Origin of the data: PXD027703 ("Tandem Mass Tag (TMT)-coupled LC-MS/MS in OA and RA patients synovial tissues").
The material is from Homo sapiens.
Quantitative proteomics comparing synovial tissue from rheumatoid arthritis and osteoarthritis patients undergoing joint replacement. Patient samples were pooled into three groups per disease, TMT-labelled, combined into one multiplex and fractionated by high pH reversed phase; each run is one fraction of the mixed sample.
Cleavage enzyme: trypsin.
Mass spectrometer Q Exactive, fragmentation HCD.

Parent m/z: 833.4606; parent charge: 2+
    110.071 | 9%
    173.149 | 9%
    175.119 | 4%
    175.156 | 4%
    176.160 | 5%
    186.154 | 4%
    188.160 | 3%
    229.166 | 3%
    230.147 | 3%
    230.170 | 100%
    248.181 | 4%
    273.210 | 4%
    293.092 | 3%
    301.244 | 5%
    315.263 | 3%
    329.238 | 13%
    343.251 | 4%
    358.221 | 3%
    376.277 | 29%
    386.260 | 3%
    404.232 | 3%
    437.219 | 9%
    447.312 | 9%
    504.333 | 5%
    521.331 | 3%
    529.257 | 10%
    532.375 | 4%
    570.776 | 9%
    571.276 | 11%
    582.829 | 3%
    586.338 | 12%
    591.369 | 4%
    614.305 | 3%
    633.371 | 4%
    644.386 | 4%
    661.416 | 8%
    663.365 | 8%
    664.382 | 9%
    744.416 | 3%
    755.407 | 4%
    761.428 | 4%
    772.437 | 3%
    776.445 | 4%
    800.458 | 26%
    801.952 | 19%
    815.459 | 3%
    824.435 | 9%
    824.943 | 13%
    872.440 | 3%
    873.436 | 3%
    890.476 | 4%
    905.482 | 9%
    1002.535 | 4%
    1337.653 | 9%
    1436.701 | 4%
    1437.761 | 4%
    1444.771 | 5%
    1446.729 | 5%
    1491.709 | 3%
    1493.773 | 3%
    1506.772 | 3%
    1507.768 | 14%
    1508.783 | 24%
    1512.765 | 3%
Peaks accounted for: y1 +R = 175.12; y2 +K[TMT6plex] = 532.38; y3 +E = 661.42; y4 +D = 776.45; y5 +E = 905.48; y6 +P = 1002.54; b2 +[TMT6plex]-SS = 404.23; b4 +FL = 664.38; b5 +P = 761.43; b6 +E = 890.48; y3-NH3 = 644.39; precursor-NH3++ = 824.94; cleaved tag = 230.17
What it could be:
* [TMT6plex]-SSFLPEDEK[TMT6plex]R - 0.90
Modified residues: a TMT 6/10/11-plex tag on the N-terminus and a TMT 6/10/11-plex tag on K9 | Elemental formula: C68[13C]8H122N16[15N]2O23 | Calculated mass: 1664.9139 Da | Precursor mass error: -4.4 ppm | Bond coverage: 7 of 9 | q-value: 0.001 | Species: Homo sapiens | Observed mass: 1664.907 Da | Residues whose order the peaks leave open: S1-S2, F3-L4